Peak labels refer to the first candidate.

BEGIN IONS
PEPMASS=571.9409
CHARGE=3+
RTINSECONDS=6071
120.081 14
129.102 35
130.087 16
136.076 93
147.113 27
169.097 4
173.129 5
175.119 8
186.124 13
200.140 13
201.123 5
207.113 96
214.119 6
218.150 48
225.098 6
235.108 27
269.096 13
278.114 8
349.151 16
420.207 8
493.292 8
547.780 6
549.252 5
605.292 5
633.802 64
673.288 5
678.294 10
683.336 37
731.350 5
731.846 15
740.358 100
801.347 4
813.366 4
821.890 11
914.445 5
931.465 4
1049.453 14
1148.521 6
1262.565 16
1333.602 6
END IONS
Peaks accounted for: 120.081 F immonium, 129.102 y1-H2O, 130.087 y1-NH3, 136.076 Y immonium, 147.113 y1, 186.124 NV-CO internal, 200.140 y2-H2O, 201.123 y2-NH3, 207.113 a2, 214.119 NV internal, 218.150 y2, 235.108 b2, 278.114 YN internal, 349.151 b3, 420.207 y4, 547.780 y9++, 549.252 y5, 605.292 y10++, 633.802 y11++, 678.294 y6, 683.336 y12++, 731.350 y13-H2O++, 731.846 y13-NH3++, 740.358 y13++, 821.890 y14++
Proposed peptide: AYNVGDRFIEESDAK
ID confidence: confident
Elemental formula: C74H112N20O27
Protein: ABC-type glutathione-S-conjugate transporter (MRP, Q7KTC0)
Organism: Drosophila melanogaster
Observed mass: 1712.801 Da

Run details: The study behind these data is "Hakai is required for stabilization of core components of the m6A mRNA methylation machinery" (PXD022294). The sample comes from Drosophila melanogaster. Recorded for this sample: strain: S2R+; material: cells; genotype: control knockdown (lacZ dsRNA). Digestion enzyme: trypsin. Acquisition details: instrument Q Exactive Plus, fragmentation HCD.